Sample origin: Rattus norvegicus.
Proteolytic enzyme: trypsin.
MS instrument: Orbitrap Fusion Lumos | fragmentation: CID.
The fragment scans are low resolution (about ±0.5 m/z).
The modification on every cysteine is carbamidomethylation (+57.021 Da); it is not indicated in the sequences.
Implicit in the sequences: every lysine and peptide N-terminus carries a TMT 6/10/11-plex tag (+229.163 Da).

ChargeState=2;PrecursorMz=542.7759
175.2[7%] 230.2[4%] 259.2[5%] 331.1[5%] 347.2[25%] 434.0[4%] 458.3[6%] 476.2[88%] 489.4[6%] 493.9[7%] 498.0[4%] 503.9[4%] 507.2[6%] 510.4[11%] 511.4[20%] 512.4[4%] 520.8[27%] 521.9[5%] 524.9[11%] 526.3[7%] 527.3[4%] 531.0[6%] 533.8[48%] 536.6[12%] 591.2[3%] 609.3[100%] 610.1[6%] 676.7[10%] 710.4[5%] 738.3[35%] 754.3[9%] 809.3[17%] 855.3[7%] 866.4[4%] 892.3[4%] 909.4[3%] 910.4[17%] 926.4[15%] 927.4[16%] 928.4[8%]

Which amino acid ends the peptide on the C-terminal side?
Arginine (R).

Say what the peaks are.
175.2 y1
347.2 y3
476.2 y4
754.3 y6
331.1 b1
609.3 b3
738.3 b4
809.3 b5
910.4 b6
259.2 y2-NH3
458.3 y4-H2O
892.3 b6-H2O
710.4 a4
533.8 p-H2O++
610.1 b3 M+1

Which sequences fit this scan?
TYDEATR (secure)

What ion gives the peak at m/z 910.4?
m/z 910.4 corresponds to b6, i.e. the first 6 residues (TYDEAT), charge 1+.